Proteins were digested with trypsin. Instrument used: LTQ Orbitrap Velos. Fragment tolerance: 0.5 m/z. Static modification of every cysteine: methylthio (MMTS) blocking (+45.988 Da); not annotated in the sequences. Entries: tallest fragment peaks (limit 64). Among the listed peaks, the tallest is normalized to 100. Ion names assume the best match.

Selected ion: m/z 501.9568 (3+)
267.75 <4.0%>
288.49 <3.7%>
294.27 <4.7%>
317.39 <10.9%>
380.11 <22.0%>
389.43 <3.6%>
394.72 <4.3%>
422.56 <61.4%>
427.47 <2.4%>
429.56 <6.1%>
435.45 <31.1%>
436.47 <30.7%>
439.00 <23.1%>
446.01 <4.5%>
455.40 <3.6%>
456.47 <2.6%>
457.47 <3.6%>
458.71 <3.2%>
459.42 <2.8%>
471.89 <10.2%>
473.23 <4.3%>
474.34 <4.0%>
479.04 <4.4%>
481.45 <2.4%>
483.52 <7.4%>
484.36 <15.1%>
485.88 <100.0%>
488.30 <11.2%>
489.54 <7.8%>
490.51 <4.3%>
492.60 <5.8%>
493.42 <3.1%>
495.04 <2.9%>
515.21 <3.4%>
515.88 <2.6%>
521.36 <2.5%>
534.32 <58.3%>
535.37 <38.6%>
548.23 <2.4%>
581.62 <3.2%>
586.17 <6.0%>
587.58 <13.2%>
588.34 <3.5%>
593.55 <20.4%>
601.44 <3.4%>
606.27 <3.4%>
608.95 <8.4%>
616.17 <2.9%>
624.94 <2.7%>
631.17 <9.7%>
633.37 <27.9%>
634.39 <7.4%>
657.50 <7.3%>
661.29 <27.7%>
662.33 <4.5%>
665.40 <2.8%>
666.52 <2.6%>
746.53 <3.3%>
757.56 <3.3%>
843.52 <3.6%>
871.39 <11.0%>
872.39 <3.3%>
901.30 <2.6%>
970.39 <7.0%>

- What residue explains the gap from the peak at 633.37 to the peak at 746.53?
  The spacing of 113.16 matches leucine or isoleucine (L/I), whose residue mass is 113.08.

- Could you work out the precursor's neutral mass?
  With 1.00728 as the proton mass, (m/z − 1.00728) × 3 = 1502.849 Da.

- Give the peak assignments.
  534.32 -> y4+; 633.37 -> y5+ +V; 317.39 -> y5++; 746.53 -> y6+ +L; 843.52 -> y7+ +P; 422.56 -> y7++; 548.23 -> b4+; 661.29 -> b5+ +I; 380.11 -> b6++ +P; 871.39 -> b7+ +L; 970.39 -> b8+ +V; 485.88 -> b8++; 665.40 -> b11++ +VFL; 608.95 -> b10++ or y10-H2O++; 634.39 -> y5+ M+1; 662.33 -> b5+ M+1; 872.39 -> b7+ M+1

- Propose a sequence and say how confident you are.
  * LRECIPLVVFLR, 99%

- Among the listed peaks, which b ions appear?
  b4, b5, b6, b7, b8 and b11.

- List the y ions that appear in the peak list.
  y4, y5, y6 and y7.